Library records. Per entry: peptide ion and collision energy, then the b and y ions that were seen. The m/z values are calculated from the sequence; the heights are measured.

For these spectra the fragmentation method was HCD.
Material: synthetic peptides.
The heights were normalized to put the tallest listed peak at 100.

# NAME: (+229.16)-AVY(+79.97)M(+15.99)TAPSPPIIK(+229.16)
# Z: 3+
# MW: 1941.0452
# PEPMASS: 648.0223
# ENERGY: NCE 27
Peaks
- 350.2520|4 = y4++
- 376.2757|6 = y1
- 398.7783|100 = y5++
- 400.2757|1 = b2
- 442.2943|1 = y6++
- 489.3598|5 = y2
- 490.8207|20 = y7++
- 526.3393|1 = y8++
- 602.4438|1 = y3
- 643.3054|1 = b3
- 699.4966|9 = y4
- 790.3408|1 = b4
- 796.5494|11 = y5
- 883.5814|2 = y6
- 891.3885|2 = b5
- 962.4256|19 = b6
- 980.6342|11 = y7
- 1146.5104|7 = b8

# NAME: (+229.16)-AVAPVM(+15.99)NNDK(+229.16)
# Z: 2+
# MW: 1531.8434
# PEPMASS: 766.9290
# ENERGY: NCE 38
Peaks
- 301.2073|69 = b1
- 376.2757|79 = y1
- 400.2757|91 = b2
- 433.7156|1 = y5++
- 471.3128|100 = b3
- 491.3027|8 = y2
- 531.7762|5 = y7++
- 567.2947|2 = y8++
- 568.3656|6 = b4
- 605.3456|10 = y3
- 667.4340|16 = b5
- 719.3885|14 = y4
- 866.4240|3 = y5
- 928.5123|1 = b7
- 1062.5452|9 = y7
- 1133.5823|4 = y8
- 1157.5823|3 = b9

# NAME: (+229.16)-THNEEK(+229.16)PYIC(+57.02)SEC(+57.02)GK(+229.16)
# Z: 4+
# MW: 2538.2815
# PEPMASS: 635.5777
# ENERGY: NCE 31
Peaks
- 234.6420|2 = b2++
- 291.6635|6 = b3++
- 297.1676|19 = y3++
- 331.2179|2 = b1
- 356.1848|8 = b4++
- 376.2757|16 = y1
- 399.8925|21 = b6+++
- 420.7061|8 = b5++
- 432.2434|10 = b7+++
- 433.2972|66 = y2
- 468.2768|9 = b2
- 485.2202|5 = y6++
- 486.5978|45 = b8+++
- 524.2925|24 = b9+++
- 577.6360|12 = b10+++
- 582.3197|10 = b3
- 593.3278|85 = y3
- 599.3350|100 = b6++
- 606.6467|3 = b11+++
- 610.3161|3 = y11+++
- 647.8615|2 = b7++
- 649.6609|9 = b12+++
- 671.8203|4 = y9++
- 711.3623|3 = b4
- 722.3704|22 = y4
- 729.3931|29 = b8++
- 785.9351|44 = b9++
- 809.4025|30 = y5
- 840.4049|3 = b5
- 850.4492|6 = y10++
- 865.9504|16 = b10++
- 909.4664|9 = b11++
- 914.9705|4 = y11++
- 969.4331|15 = y6
- 973.9877|21 = b12++
- 1082.5172|2 = y7
- 1342.6333|2 = y9

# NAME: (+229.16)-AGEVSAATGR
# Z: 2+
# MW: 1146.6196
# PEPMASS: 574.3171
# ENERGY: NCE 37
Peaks
- 175.1190|83 = y1
- 232.1404|16 = y2
- 301.2073|49 = b1
- 333.1881|10 = y3
- 358.2288|16 = b2
- 404.2252|11 = y4
- 475.2623|14 = y5
- 487.2714|76 = b3
- 562.2944|31 = y6
- 586.3398|44 = b4
- 661.3628|65 = y7
- 673.3718|65 = b5
- 744.4089|100 = b6
- 790.4053|21 = y8
- 815.4460|85 = b7
- 847.4268|82 = y9
- 916.4937|30 = b8

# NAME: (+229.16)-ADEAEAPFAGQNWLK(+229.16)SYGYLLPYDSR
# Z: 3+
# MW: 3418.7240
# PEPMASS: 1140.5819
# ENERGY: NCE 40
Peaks
- 175.1190|19 = y1
- 262.1510|100 = y2
- 301.2073|11 = b1
- 377.1779|2 = y3
- 416.2343|44 = b2
- 545.2769|33 = b3
- 616.3140|27 = b4
- 637.2940|33 = y5
- 745.3566|65 = b5
- 750.3781|7 = y6
- 816.3937|63 = b6
- 863.4622|7 = y7
- 913.4465|3 = b7
- 995.5354|2 = y14++
- 1044.0518|2 = b15++
- 1060.5149|11 = b8
- 1083.5470|11 = y9
- 1087.5677|2 = b16++
- 1131.5520|6 = b9
- 1145.0969|2 = y17++
- 1188.5735|5 = b10
- 1197.6101|2 = b18++
- 1246.6102|5 = y10
- 1316.6320|3 = b11
- 1333.6423|11 = y11
- 1335.6838|4 = b20++
- 1430.6749|4 = b12

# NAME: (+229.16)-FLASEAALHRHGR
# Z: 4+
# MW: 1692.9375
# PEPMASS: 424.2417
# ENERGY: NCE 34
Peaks
- 175.1190|65 = y1
- 232.1404|5 = y2
- 263.1539|3 = y4++
- 306.5107|3 = y8+++
- 331.6833|12 = y5++
- 369.1993|20 = y3
- 377.2386|72 = b1
- 388.2253|19 = y6++
- 423.7439|35 = y7++
- 459.2625|100 = y8++
- 490.3227|78 = b2
- 523.7838|36 = y9++
- 561.3598|41 = b3
- 567.2997|63 = y10++
- 602.8183|7 = y11++
- 648.3918|13 = b4
- 777.4344|8 = b5
- 848.4716|5 = b6

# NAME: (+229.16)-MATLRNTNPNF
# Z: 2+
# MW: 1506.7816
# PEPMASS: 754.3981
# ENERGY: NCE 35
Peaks
- 166.0863|16 = y1
- 280.1292|19 = y2
- 361.2107|43 = b1
- 377.1819|61 = y3
- 432.2478|26 = b2
- 458.7654|16 = b6++
- 509.2893|25 = b7++
- 533.2955|37 = b3
- 566.3107|63 = b8++
- 614.8371|31 = b9++
- 646.3796|29 = b4
- 671.8586|100 = b10++
- 975.5007|15 = y8
- 1017.5713|13 = b7
- 1131.6141|22 = b8
- 1147.5854|29 = y10

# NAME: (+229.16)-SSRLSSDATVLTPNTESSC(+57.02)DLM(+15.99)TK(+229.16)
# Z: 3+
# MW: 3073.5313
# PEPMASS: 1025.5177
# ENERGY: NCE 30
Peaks
- 317.2022|2 = b1
- 376.2757|33 = y1
- 477.3234|29 = y2
- 481.7589|57 = b7++
- 567.8013|38 = b9++
- 617.3354|71 = b10++
- 624.3588|17 = y3
- 673.8775|100 = b11++
- 724.4013|93 = b12++
- 737.4429|17 = y4
- 814.3789|19 = y12++
- 829.9492|10 = b14++
- 852.4698|14 = y5
- 864.9027|5 = y13++
- 880.4730|10 = b15++
- 944.9943|12 = b16++
- 962.5104|36 = b7
- 1012.5005|14 = y6
- 1033.5476|5 = b8
- 1099.5325|14 = y7
- 1134.5952|19 = b9
- 1169.5552|12 = b20++
- 1186.5646|29 = y8
- 1233.6637|33 = b10
- 1315.6072|10 = y9
- 1346.7477|29 = b11
- 1416.6548|10 = y10
- 1447.7954|45 = b12
- 1627.7505|31 = y12
- 1728.7982|7 = y13